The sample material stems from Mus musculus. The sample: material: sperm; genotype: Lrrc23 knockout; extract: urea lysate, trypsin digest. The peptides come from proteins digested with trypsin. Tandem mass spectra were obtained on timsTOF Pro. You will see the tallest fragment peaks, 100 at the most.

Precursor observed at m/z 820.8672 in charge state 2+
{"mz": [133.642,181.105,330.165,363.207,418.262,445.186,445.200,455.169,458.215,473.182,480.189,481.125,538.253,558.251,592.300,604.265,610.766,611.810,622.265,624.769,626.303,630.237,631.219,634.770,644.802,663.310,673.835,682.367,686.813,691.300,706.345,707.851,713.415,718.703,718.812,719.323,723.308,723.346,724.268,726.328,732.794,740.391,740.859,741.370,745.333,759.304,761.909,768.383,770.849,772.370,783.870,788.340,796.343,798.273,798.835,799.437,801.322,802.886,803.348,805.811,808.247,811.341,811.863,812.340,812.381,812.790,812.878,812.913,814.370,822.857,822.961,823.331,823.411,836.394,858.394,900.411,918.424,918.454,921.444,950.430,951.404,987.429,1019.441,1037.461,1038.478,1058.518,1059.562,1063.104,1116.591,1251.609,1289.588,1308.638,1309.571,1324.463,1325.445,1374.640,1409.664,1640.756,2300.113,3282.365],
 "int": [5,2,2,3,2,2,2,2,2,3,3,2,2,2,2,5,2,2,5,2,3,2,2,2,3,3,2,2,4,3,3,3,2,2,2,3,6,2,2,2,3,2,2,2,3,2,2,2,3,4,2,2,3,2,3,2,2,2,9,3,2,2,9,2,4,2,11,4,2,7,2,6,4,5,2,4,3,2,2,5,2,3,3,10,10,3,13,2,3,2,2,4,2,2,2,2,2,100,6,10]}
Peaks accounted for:
y5: 622.265
y6: 723.308
y7: 836.394
y8: 950.430
y9: 1037.461
y11: 1251.609
y11++: 626.303
y12: 1308.638
y13: 1409.664
y14++: 740.859
b6: 604.265
b7: 691.300
b9: 918.424
y4-NH3: 445.200
y9-H2O: 1019.441
b5-H2O: 473.182
b9-H2O: 900.411
a7: 663.310
parent-H2O++: 811.863
Best candidate: C[Carbamidomethyl]ATGTLSNLTC[Carbamidomethyl]NNSK
How sure: firm, 99%
Other candidates: nothing close
Formula: C63H109N21O26S2
Precursor mass error: -5.8 ppm
Bonds covered: 9 of 14
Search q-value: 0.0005
Taxon: Mus musculus
Peptide ends: one end was not made by the enzyme
Order not shown by the fragments: T5-L6, C11-K15